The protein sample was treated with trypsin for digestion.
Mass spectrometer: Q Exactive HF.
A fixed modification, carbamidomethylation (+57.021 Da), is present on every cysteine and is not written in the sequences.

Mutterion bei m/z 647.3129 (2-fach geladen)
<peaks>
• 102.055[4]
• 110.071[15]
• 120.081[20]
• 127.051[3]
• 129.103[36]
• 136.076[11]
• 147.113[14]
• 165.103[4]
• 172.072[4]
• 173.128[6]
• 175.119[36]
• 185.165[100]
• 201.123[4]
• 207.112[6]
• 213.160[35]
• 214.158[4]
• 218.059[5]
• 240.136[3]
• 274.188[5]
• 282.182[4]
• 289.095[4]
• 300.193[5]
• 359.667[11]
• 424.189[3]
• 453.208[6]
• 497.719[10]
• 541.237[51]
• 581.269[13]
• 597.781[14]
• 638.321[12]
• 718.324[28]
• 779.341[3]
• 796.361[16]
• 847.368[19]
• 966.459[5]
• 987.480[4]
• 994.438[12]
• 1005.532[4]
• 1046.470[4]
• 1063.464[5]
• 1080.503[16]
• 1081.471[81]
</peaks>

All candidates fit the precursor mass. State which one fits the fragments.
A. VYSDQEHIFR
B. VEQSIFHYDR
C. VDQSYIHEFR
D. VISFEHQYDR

Select D (VISFEHQYDR). A count of matched b and y ions gives 2 for A, 3 for B, 2 for C and 14 for D.

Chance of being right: 99%
Peak labels: y1 at 175.119 | y3 at 453.208 | y4 at 581.269 | y5 at 718.324 | y5 2+ at 359.667 | y6 at 847.368 | y6 2+ at 424.189 | y7 at 994.438 | y7 2+ at 497.719 | y8 at 1081.471 | y8 2+ at 541.237 | y9 2+ at 597.781 | b2 at 213.160 | b3 at 300.193 | y8-H2O at 1063.464 | b3-H2O at 282.182 | a2 at 185.165 | IS-CO internal at 173.128 | IS internal at 201.123 | E immonium at 102.055 | H immonium at 110.071 | F immonium at 120.081 | Y immonium at 136.076